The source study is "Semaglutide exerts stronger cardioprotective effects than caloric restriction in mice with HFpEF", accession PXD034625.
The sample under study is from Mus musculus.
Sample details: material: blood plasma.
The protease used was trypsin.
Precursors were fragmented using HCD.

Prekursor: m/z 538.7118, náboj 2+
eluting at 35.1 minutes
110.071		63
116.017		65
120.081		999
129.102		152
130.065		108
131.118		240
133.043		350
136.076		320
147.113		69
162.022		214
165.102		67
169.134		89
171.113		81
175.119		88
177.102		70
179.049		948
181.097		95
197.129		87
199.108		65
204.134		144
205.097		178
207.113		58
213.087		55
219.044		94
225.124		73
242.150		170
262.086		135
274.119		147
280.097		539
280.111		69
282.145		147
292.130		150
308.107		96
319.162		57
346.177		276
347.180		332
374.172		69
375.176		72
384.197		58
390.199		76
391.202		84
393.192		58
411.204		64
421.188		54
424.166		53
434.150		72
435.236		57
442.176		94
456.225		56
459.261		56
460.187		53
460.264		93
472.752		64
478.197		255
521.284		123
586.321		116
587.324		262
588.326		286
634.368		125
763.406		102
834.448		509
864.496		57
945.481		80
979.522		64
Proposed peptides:
1. FGSFC[Carbamidomethyl]PTTC[Carbamidomethyl] - very strong
Mods: carbamidomethylation on C5 and carbamidomethylation on C9
Chemical formula: C46H65N11O15S2
Calculated monoisotopic mass: 1075.4103 Da
Precursor error: -1.2 ppm
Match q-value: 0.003
Protein's organism: Mus musculus
Termini: one end was not made by the enzyme
Residues whose order the peaks leave open: F1-G2, F4-C5, P6-T7
What each peak is: immonium F at 120.081 | immonium C(cam) at 133.043 | a2 at 177.102 | y1 at 179.049 | b2 at 205.097 | y2-H2O at 262.086 | b3-H2O at 274.119 | y2 at 280.097 | b3 at 292.130 | b4-H2O at 421.188 | y4-H2O at 460.187 | y4 at 478.197